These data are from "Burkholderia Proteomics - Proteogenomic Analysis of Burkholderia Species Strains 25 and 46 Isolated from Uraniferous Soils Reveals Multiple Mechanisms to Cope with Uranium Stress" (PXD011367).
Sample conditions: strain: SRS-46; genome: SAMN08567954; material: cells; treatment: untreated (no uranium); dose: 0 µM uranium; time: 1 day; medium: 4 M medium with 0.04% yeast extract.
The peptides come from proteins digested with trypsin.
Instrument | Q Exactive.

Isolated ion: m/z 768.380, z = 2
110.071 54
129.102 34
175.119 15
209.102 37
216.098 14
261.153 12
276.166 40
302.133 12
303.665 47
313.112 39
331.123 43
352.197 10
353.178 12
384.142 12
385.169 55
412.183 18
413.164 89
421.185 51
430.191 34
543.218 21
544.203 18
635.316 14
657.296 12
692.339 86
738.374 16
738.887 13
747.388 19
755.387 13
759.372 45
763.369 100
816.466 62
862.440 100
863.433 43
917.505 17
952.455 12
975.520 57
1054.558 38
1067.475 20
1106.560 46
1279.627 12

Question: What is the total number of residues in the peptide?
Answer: It contains 14 residues.

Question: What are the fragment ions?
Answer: y2 = 261.153, y3 = 421.185, y5 = 635.316, y6 = 692.339, y7 = 763.369, y8 = 862.440, y9 = 975.520, y10 = 1106.560, b2 = 216.098, b3 = 331.123, b4 = 430.191, y1-H2O = 129.102, b3-H2O = 313.112, b4-H2O = 412.183, b4-NH3 = 413.164, b5-H2O = 543.218, b5-NH3 = 544.203, b6-NH3 = 657.296, b7-H2O = 755.387, prec-H2O++ = 759.372, internal SDV = 302.133

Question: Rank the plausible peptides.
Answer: QSDVMIVAGTLC(+57.02)NK
Match confidence: 0.99

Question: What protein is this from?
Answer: NADH-quinone oxidoreductase subunit B (nuoB, A0A1Z3YSH3, Burkholderia cepacia), residues 79 to 92 (other genes whose proteins hold it: 1).